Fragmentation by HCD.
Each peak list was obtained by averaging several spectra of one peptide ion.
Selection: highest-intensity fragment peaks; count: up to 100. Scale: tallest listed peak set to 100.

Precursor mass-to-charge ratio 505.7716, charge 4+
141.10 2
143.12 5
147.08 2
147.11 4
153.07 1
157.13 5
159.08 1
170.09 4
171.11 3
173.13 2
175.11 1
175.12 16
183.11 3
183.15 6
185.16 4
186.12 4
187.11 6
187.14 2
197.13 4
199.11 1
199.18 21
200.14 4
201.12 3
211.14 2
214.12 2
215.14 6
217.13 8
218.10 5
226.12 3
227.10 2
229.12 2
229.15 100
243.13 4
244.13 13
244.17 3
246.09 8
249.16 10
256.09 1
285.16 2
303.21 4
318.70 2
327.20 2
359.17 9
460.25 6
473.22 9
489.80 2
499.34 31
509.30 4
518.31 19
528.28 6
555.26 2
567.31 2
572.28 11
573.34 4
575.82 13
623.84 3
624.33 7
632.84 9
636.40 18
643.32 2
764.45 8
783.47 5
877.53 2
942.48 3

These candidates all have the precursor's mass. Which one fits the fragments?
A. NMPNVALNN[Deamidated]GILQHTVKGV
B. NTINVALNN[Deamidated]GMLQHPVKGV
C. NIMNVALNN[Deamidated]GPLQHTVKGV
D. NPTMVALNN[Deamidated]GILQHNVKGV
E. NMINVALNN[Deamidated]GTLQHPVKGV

It's E: NMINVALNN[Deamidated]GTLQHPVKGV. Per candidate, the matched b and y ions number 3 for A, 7 for B, 10 for C, 3 for D and 16 for E.

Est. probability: 98%
Assigned peaks:
- 175.11: y_2
- 303.21: y_3
- 499.34: y_5
- 636.40: y_6
- 318.70: y_6^2
- 764.45: y_7
- 877.53: y_8
- 489.80: y_9^2
- 518.31: y_10^2
- 575.82: y_11^2
- 632.84: y_12^2
- 246.09: b_2
- 359.17: b_3
- 473.22: b_4
- 572.28: b_5
- 643.32: b_6
- 509.30: y_10-18^2
- 567.31: y_11-17^2
- 623.84: y_12-18^2
- 624.33: y_12-17^2
- 555.26: b_5-17
- 218.10: a_2
- 285.16: internal NVA
- 327.20: internal INV